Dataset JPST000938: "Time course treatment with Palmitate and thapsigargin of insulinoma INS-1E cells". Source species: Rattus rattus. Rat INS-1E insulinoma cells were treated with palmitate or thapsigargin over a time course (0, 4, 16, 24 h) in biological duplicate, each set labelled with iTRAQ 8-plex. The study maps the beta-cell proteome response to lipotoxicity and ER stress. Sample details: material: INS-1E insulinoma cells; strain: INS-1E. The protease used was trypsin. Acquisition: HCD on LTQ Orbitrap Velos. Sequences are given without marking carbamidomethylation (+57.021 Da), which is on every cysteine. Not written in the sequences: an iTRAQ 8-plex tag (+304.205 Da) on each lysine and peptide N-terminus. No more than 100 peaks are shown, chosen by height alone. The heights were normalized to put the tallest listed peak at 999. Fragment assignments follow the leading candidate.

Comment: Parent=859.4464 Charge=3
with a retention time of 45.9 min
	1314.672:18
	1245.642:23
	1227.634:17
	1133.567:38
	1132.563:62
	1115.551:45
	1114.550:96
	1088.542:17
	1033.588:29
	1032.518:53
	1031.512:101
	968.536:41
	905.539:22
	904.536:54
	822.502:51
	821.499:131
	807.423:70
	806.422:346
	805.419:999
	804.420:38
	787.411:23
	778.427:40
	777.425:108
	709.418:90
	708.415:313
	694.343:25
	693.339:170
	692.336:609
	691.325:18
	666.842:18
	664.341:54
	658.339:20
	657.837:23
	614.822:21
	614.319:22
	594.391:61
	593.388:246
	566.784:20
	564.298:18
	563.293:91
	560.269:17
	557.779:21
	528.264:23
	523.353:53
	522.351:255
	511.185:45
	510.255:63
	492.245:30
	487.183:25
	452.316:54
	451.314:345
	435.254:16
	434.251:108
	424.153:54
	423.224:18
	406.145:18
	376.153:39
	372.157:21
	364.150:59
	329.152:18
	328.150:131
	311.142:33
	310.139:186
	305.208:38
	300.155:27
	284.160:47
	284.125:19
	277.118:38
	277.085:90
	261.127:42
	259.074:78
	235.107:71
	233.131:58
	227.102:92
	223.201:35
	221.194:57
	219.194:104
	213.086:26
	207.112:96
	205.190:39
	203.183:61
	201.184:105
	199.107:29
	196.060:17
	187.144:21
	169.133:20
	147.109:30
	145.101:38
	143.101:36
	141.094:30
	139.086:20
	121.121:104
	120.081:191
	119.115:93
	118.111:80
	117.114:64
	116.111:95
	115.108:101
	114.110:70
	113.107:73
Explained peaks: y(1) 451.314, y(2) 522.351, y(3) 593.388, y(4) 708.415, y(5) 821.499, y(6) 968.536, b(1) 434.251, b(2) 563.293, b(3) 692.336, b(4) 805.419, b(6) 1031.512, b(7) 1132.563, b(8) 1245.642, y(6)-CH4SO 904.536, y(7)-CH4SO 1033.588, y(8)-NH3++ 614.319, b(4)-H2O 787.411, b(7)-H2O 1114.550, b(8)-H2O 1227.634, b(9)-H2O 1314.672, a(3) 664.341, a(4) 777.425, internal-PE-CO 199.107, internal-SF-CO 207.112, internal-PE 227.102, internal-M[Oxidation]L-CO 233.131, internal-SF 235.107, internal-EM[Oxidation]-H2O 259.074, internal-M[Oxidation]L 261.127, internal-EM[Oxidation] 277.085, internal-FE 277.118, internal-LDA 300.155, internal-PET-H2O 310.139, internal-PET 328.150, internal-SFE 364.150, internal-M[Oxidation]LD 376.153, internal-FEM[Oxidation]-H2O 406.145, internal-FEM[Oxidation] 424.153, internal-SFEM[Oxidation] 511.185, internal-PETIS 528.264, whole tag 305.208, reporter 113.107, reporter 114.110, reporter 115.108, reporter 116.111, reporter 117.114, reporter 118.111, reporter 119.115, reporter 121.121, internal-PET-H2O iso1 311.142, internal-PET iso1 329.152, b(1) iso1 435.254, y(1) iso1 452.316, y(2) iso1 523.353, b(2) iso1 564.298, y(3) iso1 594.391, y(8)-NH3++ iso1 614.822, b(3) iso1 693.339, b(3) iso2 694.343, y(4) iso1 709.418, a(4) iso1 778.427, b(4) iso1 806.422, b(4) iso2 807.423, y(5) iso1 822.502, y(6)-CH4SO iso1 905.539, b(6) iso1 1032.518, b(7)-H2O iso1 1115.551, b(7) iso1 1133.567
Assignment: EEEIPETISFEM[Oxidation]LDAAK
Est. probability: 0.99
Modifications: oxidation on M12 | Mass error: -0.6 ppm | Bond coverage: 13 of 16 | Neutral mass: 2575.317 Da | Order not shown by the fragments: P5-E6, S9-E11